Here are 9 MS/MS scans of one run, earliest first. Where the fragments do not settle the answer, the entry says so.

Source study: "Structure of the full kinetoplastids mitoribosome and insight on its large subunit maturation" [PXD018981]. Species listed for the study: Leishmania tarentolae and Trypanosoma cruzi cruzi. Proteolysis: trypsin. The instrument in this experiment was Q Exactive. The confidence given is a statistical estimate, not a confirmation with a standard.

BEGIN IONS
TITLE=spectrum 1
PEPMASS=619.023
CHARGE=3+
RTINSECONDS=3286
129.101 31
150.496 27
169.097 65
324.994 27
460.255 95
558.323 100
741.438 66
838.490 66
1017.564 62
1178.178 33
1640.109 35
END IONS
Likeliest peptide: KSVSGVPPPPAPPVGGAGRK (tentative, 60%)
Annotation: y1-H2O at 129.101; int(PA) at 169.097; int(PPPPA) at 460.255; b6 at 558.323; y8 at 741.438; y9 at 838.490; b11 at 1017.564

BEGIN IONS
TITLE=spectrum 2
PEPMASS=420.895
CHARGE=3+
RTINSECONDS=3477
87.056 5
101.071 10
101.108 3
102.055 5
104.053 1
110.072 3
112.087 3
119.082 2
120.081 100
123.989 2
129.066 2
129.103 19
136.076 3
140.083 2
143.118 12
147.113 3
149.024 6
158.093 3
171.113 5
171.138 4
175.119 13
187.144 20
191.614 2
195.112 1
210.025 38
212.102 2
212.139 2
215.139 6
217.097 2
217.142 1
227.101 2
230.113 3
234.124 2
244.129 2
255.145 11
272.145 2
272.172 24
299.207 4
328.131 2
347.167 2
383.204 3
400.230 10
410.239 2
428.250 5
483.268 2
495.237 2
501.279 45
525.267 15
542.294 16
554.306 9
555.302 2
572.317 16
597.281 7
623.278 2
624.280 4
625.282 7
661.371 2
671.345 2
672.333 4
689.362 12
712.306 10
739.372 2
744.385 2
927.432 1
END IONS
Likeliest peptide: KGLENFATQPR (firm, 99%)
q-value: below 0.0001
Annotation: Imm-N at 87.056; Imm-Q at 101.071; a1 at 101.108; Imm-E at 102.055; Imm-R-NH3 at 112.087; Imm-F at 120.081; int(GL-CO) at 143.118; y1-NH3 at 158.093; int(GL) at 171.113; y1 at 175.119; int(TQ-H2O) at 212.102; int(TQ) at 230.113; y2-NH3 at 255.145; y2 at 272.172; b3 at 299.207; y3-NH3 at 383.204; y3 at 400.230; b4-H2O at 410.239; b4 at 428.250; y4-H2O at 483.268; y4 at 501.279; b5-NH3 at 525.267; b5 at 542.294; y5-H2O at 554.306; y5 at 572.317; a6 at 661.371; b6-H2O at 671.345; b6-NH3 at 672.333; b6 at 689.362

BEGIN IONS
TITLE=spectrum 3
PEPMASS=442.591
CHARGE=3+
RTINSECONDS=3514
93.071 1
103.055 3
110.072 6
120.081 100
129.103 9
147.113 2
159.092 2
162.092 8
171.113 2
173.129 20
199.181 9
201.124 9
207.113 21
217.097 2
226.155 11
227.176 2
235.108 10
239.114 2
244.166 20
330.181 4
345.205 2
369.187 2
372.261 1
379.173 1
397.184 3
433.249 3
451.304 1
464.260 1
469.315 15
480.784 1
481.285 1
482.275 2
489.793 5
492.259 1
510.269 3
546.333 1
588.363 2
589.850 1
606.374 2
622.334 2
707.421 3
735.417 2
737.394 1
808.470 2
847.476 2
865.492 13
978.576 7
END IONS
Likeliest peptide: FSILGTTHPKPK (firm, 99%)
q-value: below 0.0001
Annotation: Imm-H at 110.072; Imm-F at 120.081; y1-H2O at 129.103; y1 at 147.113; int(LG) at 171.113; int(SI-CO) at 173.129; int(IL-CO) at 199.181; int(SI) at 201.124; a2 at 207.113; b2-H2O at 217.097; y2-H2O at 226.155; int(IL) at 227.176; b2 at 235.108; int(TH) at 239.114; y2 at 244.166; b3-H2O at 330.181; y6-H2O^2 at 345.205; y3 at 372.261; int(GTTH) at 397.184; y8^2 at 433.249; y4-H2O at 451.304; int(THPK) at 464.260; y4 at 469.315; y9-H2O^2 at 480.784; y9-H2O^2+i at 481.285; y9^2 at 489.793; y10^2 at 546.333; y11^2 at 589.850; y5 at 606.374; y6 at 707.421; y7 at 808.470; y8-H2O at 847.476; y8 at 865.492; y9 at 978.576

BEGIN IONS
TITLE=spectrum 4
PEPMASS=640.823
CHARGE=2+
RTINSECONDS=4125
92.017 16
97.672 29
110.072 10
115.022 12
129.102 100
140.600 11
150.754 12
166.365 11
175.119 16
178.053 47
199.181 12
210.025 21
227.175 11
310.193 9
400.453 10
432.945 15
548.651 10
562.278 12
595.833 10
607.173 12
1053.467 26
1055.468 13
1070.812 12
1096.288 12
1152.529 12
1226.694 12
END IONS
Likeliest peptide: KVQDTFWSNR (good, 90%)
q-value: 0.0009
Annotation: y1 at 175.119; y4 at 562.278; y8 at 1053.467; y9 at 1152.529

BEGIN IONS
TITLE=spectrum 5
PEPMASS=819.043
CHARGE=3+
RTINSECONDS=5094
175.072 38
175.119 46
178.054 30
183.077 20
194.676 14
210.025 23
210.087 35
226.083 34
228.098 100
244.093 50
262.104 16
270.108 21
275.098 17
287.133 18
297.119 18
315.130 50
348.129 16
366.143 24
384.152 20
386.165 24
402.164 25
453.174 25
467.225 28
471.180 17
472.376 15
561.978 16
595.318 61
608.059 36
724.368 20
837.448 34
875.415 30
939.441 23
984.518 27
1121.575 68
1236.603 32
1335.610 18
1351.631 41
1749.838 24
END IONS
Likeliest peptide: ASSSSSAGAGANGVDDHFLEKYER (good, 90%)
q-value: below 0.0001
Annotation: int(SS) at 175.072; y1 at 175.119; b3-H2O at 228.098; int(SSS-H2O) at 244.093; int(SSS) at 262.104; y2-NH3 at 287.133; b4-H2O at 315.130; int(NGVD) at 386.165; b5-H2O at 402.164; y3 at 467.225; y4 at 595.318; y5 at 724.368; y6 at 837.448; y15^2 at 875.415; y17^2 at 939.441; y7 at 984.518; y8 at 1121.575; y9 at 1236.603; y10 at 1351.631; y15 at 1749.838

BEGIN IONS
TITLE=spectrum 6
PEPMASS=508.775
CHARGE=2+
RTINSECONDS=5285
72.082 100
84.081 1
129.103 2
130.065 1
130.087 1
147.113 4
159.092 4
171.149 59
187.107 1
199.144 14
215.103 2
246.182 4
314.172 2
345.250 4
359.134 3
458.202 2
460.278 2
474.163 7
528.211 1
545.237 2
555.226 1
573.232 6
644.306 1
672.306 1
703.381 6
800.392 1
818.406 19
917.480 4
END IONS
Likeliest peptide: VVDGWDVVK (firm, 99%)
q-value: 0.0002
Annotation: Imm-V at 72.082; Imm-K-NH3 at 84.081; y1-H2O at 129.103; y1-NH3 at 130.087; y1 at 147.113; Imm-W at 159.092; a2 at 171.149; int(VD-CO) at 187.107; b2 at 199.144; int(VD) at 215.103; y2 at 246.182; b3 at 314.172; y3 at 345.250; int(DGW) at 359.134; int(VDGW) at 458.202; y4 at 460.278; int(DGWD) at 474.163; a6 at 644.306; b6 at 672.306; y6 at 703.381; y7-H2O at 800.392; y7 at 818.406; y8 at 917.480

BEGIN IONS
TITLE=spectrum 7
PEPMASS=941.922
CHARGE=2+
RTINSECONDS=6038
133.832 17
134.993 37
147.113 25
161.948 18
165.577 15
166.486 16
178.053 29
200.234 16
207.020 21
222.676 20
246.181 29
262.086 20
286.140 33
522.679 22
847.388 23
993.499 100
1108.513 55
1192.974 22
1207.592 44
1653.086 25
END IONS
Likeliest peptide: ADVENM[Oxidation]VDPFDSTAEVK (good, 90%)
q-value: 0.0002
Annotation: y1 at 147.113; y2 at 246.181; int(NM[Oxidation]) at 262.086; b3 at 286.140; y9 at 993.499; y10 at 1108.513; y11 at 1207.592

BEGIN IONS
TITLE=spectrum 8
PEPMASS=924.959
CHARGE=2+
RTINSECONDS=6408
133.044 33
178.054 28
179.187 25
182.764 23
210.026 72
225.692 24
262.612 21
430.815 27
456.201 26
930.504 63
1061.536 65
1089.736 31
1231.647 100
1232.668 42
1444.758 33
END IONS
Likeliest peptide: MLC[Carbamidomethyl]NVGLMGPQVTTTAR (good, 90%)
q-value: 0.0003
Annotation: Imm-C(cam) at 133.044; y9 at 930.504; y10 at 1061.536; y12 at 1231.647; y14 at 1444.758

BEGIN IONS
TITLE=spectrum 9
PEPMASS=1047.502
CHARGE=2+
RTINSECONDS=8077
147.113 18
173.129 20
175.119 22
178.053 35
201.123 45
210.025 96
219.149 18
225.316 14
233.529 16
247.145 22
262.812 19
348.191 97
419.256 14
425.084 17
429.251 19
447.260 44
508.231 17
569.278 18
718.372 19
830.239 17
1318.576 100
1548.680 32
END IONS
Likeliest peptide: SLFVVTEPC[Carbamidomethyl]LSEYAMGYK (good, 90%)
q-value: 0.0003
Annotation: y1 at 147.113; a2 at 173.129; b2 at 201.123; int(FV-CO) at 219.149; int(FV) at 247.145; b3 at 348.191; b4-H2O at 429.251; b4 at 447.260; y5 at 569.278; y11 at 1318.576; y13 at 1548.680